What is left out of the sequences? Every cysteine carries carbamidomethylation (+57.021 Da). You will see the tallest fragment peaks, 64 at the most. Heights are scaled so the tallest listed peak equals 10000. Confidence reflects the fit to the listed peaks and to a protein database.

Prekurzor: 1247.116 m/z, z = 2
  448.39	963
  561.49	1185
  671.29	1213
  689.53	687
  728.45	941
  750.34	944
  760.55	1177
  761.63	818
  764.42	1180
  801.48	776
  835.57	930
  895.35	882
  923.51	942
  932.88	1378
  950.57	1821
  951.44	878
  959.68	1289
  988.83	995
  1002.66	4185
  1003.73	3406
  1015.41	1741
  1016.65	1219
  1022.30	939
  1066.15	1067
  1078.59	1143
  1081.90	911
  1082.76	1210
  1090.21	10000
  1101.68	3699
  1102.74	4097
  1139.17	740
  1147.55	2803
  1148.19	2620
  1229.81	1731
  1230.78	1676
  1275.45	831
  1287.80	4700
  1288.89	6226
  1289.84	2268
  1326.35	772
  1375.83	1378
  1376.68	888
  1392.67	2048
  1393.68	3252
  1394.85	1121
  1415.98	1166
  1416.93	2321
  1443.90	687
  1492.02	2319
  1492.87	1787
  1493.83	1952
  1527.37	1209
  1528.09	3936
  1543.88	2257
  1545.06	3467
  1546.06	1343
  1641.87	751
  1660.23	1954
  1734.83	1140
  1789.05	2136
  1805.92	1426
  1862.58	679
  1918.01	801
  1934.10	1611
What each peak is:
* 448.39 = y4
* 561.49 = y5 +L
* 689.53 = y6 +Q
* 760.55 = y7 +A
* 1002.66 = y9 +NQ
* 1101.68 = y10 +V
* 1287.80 = y11 +W
* 1415.98 = y12 +K
* 1543.88 = y13 +Q
* 835.57 = b7
* 1078.59 = b9 +DQ
* 1392.67 = b11 +KW
* 1641.87 = y14-NH3
* 1003.73 = y9 13C
Best match: SIDFNEEDQKWVNQAQLLTSK
P(correct): 99%
Chemical formula: C109H169N29O38 | Bonds covered: 10 of 20 | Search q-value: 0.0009 | Protein's organism: Staphylococcus aureus | Observed mass: 2492.217 Da | Stretches of unproven order: S1-E7, N13-Q14, L18-K21

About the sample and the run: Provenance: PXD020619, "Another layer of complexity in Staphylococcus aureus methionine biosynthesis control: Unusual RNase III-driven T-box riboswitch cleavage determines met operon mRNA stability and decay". The analysed material came from Staphylococcus aureus subsp. aureus str. Newman. Sample details: strain: Newman; material: cells; medium: chemically defined medium without methionine; treatment: methionine addition after methionine deprivation; dose: 10 mM methionine. The digesting enzyme was trypsin. Expect fragment mass errors of up to 0.5 m/z.